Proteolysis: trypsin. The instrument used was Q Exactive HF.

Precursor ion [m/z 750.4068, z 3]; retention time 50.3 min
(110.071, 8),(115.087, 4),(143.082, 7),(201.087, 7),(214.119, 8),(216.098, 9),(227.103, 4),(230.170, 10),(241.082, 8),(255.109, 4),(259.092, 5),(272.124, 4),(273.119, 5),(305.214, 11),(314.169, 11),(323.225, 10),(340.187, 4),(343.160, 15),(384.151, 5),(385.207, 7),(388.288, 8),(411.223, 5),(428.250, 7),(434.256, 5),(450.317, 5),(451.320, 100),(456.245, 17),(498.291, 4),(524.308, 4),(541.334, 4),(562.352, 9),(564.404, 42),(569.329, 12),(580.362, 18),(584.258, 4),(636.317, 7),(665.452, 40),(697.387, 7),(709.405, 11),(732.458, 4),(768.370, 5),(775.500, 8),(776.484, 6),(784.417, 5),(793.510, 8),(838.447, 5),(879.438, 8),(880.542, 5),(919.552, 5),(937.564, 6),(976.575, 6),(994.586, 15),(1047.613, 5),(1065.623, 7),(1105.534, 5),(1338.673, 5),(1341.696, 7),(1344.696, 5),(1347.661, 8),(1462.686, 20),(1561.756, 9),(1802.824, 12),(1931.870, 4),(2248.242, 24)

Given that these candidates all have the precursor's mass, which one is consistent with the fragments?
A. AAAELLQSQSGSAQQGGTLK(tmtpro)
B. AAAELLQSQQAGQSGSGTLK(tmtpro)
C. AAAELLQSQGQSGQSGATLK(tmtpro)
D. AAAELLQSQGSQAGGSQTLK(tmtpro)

D fits best.

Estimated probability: 99%
Marked peaks: 451.320 (y1), 564.404 (y2), 665.452 (y3), 793.510 (y4), 880.542 (y5), 937.564 (y6), 994.586 (y7), 1065.623 (y8), 143.082 (b2), 214.119 (b3), 343.160 (b4), 456.245 (b5), 569.329 (b6), 697.387 (b7), 784.417 (b8), 775.500 (y4-H2O), 776.484 (y4-NH3), 919.552 (y6-H2O), 976.575 (y7-H2O), 1047.613 (y8-H2O), 524.308 (y8-H2O(2+)), 115.087 (a2), 428.250 (a5), 541.334 (a6), 201.087 (AE internal), 216.098 (QS internal), 255.109 (SQG-H2O internal), 272.124 (AAE internal), 273.119 (SQG internal), 314.169 (AEL internal), 385.207 (AAEL internal), 305.214 (whole tag)